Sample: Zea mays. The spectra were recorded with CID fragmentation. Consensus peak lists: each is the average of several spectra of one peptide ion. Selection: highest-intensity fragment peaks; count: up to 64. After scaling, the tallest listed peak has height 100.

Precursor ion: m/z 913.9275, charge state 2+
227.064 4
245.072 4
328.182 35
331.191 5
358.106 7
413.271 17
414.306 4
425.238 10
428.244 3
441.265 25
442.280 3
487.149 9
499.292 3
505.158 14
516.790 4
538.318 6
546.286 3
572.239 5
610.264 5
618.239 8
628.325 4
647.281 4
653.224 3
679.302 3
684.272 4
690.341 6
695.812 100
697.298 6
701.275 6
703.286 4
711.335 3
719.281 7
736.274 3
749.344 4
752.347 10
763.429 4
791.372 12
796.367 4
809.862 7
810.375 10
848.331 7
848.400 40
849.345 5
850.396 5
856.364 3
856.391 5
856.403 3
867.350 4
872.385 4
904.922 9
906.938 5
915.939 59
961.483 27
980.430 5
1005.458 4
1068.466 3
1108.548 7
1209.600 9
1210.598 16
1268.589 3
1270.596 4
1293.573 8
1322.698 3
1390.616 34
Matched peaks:
y3 +PSK 331.19
y5 +SQ 546.29
y7 +GS 690.34
y8 +T 791.37
y9 +G 848.40
y10 +L 961.48
y11 +F 1108.55
y12 +T 1209.60
y13 +I 1322.70
b2 +ED 245.07
b4 +ME 505.16
b5 +I 618.24
b6 +T 719.28
b2-H2O 227.06
b3-H2O 358.11
b4-H2O 487.15
b6-H2O 701.28
b7-H2O 848.33
prec-H2O²⁺ 904.92
b7-H2O M+1 849.35
Peptide matches: {"EDMEITFLGTGSSQPSK": 0.99}
Modified residues: none
Formula: C77H123N19O30S
Monoisotopic mass: 1825.8404 Da
Cleavages seen: 10 of 16
Stretches of unproven order: E1-D2, M3-E4, G11-S12, S13-Q14, P15-K17